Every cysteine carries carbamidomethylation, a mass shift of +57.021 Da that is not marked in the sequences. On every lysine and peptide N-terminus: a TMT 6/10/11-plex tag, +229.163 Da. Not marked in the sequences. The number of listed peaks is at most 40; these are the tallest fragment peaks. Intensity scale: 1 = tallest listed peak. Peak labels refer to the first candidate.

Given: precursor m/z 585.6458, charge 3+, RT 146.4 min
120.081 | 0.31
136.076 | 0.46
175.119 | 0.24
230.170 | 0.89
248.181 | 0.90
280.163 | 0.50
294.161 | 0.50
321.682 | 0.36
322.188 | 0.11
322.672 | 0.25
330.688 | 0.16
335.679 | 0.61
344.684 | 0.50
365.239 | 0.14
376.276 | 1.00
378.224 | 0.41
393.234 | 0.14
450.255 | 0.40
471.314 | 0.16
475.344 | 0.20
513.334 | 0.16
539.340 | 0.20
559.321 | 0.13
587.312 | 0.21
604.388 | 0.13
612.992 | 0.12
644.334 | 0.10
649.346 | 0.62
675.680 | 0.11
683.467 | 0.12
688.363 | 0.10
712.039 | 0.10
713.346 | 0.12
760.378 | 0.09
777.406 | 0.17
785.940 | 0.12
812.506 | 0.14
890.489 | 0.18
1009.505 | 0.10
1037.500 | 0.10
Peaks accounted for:
175.119  y1 +R
322.188  y2 +F
713.346  y5 +PFM[Oxidation]
393.234  b1 +Y
450.255  b2 +G
587.312  b3 +H
294.161  b3 2+
688.363  b4 +T
344.684  b4 2+
649.346  y5-CH4SO
777.406  y6-CH4SO
890.489  y7-CH4SO
644.334  y10-H2O 2+
335.679  b4-H2O 2+
365.239  a1
559.321  a3
120.081  F immonium
136.076  Y immonium
230.170  tag ion
Best match: YGHTLIQPFM[Oxidation]FR, 0.99
PTMs: oxidation on M10; Molecular formula: C80[13C]4H124N19[15N]O19S; Monoisotopic mass: 1753.9177 Da; Share of listed intensity explained: 52%; Bond coverage: 7 of 11; Organism: Homo sapiens

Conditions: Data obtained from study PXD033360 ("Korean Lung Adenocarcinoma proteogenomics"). Biological source: Homo sapiens. The sample: material: lung tissue; clinical group: never-smoker lung adenocarcinoma without EGFR or ALK alteration; extract: tryptic peptides, high-pH reversed-phase fraction, global proteome; fraction: 20. Protease used: trypsin. Spectra were recorded on Q Exactive using HCD fragmentation.